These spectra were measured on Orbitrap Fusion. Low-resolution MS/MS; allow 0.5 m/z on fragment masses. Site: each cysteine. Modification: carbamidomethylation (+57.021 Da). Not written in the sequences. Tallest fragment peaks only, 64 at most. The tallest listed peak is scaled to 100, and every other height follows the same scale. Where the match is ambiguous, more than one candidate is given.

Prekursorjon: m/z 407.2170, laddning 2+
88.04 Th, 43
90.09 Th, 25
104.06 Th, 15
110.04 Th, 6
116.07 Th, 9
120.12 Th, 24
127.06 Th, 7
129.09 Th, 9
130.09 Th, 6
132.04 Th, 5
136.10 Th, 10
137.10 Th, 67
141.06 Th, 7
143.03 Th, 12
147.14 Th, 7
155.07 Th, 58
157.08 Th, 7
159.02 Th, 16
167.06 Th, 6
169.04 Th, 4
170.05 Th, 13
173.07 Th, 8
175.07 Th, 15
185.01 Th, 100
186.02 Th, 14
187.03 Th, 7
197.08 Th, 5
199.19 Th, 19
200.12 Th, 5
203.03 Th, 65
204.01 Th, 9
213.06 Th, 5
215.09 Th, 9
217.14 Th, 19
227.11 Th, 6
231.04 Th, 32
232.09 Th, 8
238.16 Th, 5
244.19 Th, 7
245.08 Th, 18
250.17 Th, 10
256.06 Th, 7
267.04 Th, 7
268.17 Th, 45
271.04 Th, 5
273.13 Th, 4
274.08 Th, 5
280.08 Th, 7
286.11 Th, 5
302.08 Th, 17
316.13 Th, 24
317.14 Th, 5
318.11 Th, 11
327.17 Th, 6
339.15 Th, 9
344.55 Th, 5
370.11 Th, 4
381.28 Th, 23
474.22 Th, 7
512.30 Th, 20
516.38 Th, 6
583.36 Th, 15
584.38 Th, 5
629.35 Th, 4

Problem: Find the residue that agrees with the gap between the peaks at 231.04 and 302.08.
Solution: With a residue mass of 71.04, alanine (A) matches the gap of 71.04.

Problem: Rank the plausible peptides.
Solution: DDAMLLK[+8.0142]
How sure: high, 99%

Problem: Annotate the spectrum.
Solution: 88.04 [a1] | 104.06 [M immonium] | 137.10 [y1-H2O] | 155.07 [y1] | 203.03 [a2] | 213.06 [b2-H2O] | 231.04 [b2] | 250.17 [y2-H2O] | 268.17 [y2] | 274.08 [a3] | 302.08 [b3] | 381.28 [y3] | 512.30 [y4] | 583.36 [y5] | 584.38 [y5 iso1]

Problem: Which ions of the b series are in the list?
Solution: b2 and b3.

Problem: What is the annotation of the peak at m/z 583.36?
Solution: At m/z 583.36: y5, corresponding to the last 5 residues (AMLLK), charge 1+.

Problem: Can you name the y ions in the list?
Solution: y1, y2, y3, y4 and y5.

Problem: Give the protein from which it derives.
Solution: 60 kDa heat shock protein, mitochondrial (HSPD1, P10809), residues 353 to 359.